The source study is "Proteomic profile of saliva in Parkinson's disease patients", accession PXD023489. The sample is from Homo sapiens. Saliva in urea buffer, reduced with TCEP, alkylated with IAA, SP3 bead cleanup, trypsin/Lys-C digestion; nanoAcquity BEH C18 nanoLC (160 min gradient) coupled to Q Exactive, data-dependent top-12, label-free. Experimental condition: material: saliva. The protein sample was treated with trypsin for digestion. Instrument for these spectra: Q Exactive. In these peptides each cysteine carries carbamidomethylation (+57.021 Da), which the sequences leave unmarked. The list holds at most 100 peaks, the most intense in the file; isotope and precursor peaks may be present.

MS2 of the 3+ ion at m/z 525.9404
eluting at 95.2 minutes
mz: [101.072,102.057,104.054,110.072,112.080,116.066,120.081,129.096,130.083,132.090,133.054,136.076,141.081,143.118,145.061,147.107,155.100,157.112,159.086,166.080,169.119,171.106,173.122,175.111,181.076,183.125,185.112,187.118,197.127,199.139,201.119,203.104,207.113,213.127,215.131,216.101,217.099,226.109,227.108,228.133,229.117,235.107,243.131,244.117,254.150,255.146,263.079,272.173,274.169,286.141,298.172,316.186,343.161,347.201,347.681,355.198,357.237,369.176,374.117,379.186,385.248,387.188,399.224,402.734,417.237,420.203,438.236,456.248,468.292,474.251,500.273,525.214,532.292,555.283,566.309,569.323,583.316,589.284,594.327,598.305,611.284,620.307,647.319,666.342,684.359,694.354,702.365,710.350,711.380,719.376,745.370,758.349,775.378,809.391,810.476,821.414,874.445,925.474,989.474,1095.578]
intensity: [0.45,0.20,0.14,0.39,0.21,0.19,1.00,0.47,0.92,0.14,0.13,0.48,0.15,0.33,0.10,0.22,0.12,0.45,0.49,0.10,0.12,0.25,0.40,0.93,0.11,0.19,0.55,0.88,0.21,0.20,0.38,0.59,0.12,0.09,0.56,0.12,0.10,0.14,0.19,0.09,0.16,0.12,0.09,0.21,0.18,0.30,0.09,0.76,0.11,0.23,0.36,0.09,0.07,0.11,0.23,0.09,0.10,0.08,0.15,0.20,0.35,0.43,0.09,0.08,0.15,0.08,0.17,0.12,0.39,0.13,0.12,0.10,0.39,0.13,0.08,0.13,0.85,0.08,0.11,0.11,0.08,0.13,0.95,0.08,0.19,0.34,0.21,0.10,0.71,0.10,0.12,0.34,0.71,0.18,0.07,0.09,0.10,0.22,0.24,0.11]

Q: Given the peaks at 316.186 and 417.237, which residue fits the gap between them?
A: Subtraction gives 101.051, which matches the residue mass of threonine (T) (101.048).

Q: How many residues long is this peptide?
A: Residues: 14.

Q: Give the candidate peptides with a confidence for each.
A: TTLTGLDVQDM[+15.9949]LPR
Confidence in the match: 99%

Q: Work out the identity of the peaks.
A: imm Q 101.072; imm M 104.054; a2 175.111; b2 203.104; y2-17 255.146; y2 272.173; int GLD 286.141; b3-18 298.172; b3 316.186; int DVQ 343.161; y6-18(2+) 379.186; int LTGL 385.248; int TGLD 387.188; b4-18 399.224; b4 417.237; b5-18 456.248; y4-64 468.292; b5 474.251; y4 532.292; b6-18 569.323; y5 647.319; b7-18 684.359; b7 702.365; y6-64 711.380; y6-17 758.349; y6 775.378; y7 874.445; y8-64 925.474; y8 989.474; y10-64 1095.578